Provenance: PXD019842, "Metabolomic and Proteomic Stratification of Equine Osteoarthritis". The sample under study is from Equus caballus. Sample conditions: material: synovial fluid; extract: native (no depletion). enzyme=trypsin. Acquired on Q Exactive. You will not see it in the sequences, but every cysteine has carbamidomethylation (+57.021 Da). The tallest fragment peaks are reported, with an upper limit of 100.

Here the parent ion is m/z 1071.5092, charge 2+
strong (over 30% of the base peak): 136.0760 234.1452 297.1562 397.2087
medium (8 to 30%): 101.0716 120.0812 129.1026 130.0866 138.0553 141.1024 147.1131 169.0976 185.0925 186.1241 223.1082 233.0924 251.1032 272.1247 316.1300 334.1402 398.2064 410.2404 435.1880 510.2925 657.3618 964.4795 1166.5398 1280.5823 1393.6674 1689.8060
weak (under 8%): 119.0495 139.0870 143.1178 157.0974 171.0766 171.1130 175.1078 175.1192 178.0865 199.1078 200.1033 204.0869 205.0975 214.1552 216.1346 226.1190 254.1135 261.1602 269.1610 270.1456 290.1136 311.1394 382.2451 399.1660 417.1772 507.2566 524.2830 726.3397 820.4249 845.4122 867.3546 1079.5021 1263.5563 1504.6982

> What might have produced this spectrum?
  YSTTPAQLNSDGSYFLYSK [99%]

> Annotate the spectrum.
* 136.08 = imm(Y)
* 297.16 = internal-PAQ
* 234.15 = y2
* 397.21 = y3
* 334.14 = b3-H2O
* 101.07 = imm(Q)
* 251.10 = b2
* 129.10 = y1-H2O
* 120.08 = imm(F)
* 510.29 = y4
* 1280.58 = y11
* 964.48 = y8
* 169.10 = internal-PA
* 130.09 = y1-NH3
* 223.11 = a2
* 435.19 = b4-H2O
* 141.10 = internal-PA-CO
* 147.11 = y1
* 410.24 = internal-PAQL
* 1166.54 = y10
* 657.36 = y5
* 233.09 = b2-H2O
* 1393.67 = y12
* 1689.81 = y15
* 398.21 = internal-TPAQ
* 171.11 = internal-TP-CO
* 199.11 = internal-TP
* 1079.50 = y9
* 216.13 = y2-H2O
* 200.10 = internal-AQ
* 311.14 = internal-YF
* 820.42 = y6
* 524.28 = internal-PAQLN
* 270.15 = internal-TPA
* 1263.56 = y11-NH3
* 845.41 = y15²⁺
* 1504.70 = y13-NH3
* 261.16 = internal-FL

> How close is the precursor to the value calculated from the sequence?
From the calculated m/z, 1071.5049, an error of +4.0 ppm follows.